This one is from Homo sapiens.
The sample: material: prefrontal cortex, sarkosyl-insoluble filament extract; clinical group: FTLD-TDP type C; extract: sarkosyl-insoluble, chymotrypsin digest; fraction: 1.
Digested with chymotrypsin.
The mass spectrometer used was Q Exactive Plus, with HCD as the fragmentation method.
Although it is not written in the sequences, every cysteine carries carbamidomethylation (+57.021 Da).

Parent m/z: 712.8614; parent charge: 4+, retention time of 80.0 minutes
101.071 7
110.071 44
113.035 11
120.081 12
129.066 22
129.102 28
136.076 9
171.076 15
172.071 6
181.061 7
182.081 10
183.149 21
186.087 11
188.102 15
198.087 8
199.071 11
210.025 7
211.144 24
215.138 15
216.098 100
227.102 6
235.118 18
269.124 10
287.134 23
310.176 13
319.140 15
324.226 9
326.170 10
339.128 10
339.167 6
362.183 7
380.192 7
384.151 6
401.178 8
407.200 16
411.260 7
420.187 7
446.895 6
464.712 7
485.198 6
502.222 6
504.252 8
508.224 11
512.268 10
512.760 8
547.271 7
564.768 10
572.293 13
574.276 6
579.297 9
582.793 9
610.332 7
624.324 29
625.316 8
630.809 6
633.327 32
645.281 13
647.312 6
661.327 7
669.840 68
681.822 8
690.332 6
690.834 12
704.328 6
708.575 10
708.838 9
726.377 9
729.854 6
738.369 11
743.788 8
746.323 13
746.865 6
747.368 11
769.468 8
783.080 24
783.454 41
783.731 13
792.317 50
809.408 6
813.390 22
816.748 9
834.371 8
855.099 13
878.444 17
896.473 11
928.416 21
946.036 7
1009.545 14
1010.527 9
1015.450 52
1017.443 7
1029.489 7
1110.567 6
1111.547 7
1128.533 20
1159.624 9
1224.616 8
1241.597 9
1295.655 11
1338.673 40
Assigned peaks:
m/z 182.08: y1 +Y
m/z 310.18: y2 +K
m/z 813.39: y6
m/z 407.20: y6 2+
m/z 928.42: y7 +N[Deamidated]
m/z 464.71: y7 2+
m/z 1015.45: y8 +S
m/z 508.22: y8 2+
m/z 1128.53: y9 +L
m/z 564.77: y9 2+
m/z 1338.67: y11 +PL
m/z 669.84: y11 2+
m/z 446.90: y11 3+
m/z 726.38: y12 2+ +L
m/z 783.08: y20 3+
m/z 1224.62: y21 2+ +T
m/z 816.75: y21 3+
m/z 878.44: y23 3+ +AN
m/z 216.10: b2 +TN
m/z 287.13: b3 +A
m/z 401.18: b4 +N
m/z 502.22: b5 +T
m/z 1111.55: b10
m/z 661.33: y11-NH3 2+
m/z 198.09: b2-H2O
m/z 199.07: b2-NH3
m/z 269.12: b3-H2O
m/z 384.15: b4-NH3
m/z 485.20: b5-NH3
m/z 547.27: b10-H2O 2+
m/z 647.31: b12-NH3 2+
m/z 690.33: b13-H2O 2+
m/z 690.83: b13-NH3 2+
m/z 747.37: b14-NH3 2+
m/z 188.10: a2
m/z 183.15: int(LP-CO)
m/z 186.09: int(NA)
m/z 211.14: int(LP)
m/z 324.23: int(LPL)
m/z 411.26: int(SLPL)
m/z 610.33: int(PDRLQ)
m/z 101.07: imm Q
m/z 136.08: imm Y
Putative peptide: TNANTPDRLQQASLPLLSN[Deamidated]TNCKKY (firm)
Monoisotopic mass: 2847.4185 Da
Precursor error: -0.7 ppm
Intensity explained: 50%
Cleavages seen: 13 of 24
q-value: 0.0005
Protein: Chymotrypsinogen A (P00766)
Residues the ladder does not order: T1-N2, P6-Q10, Q11-S13, P15-L16, T20-K23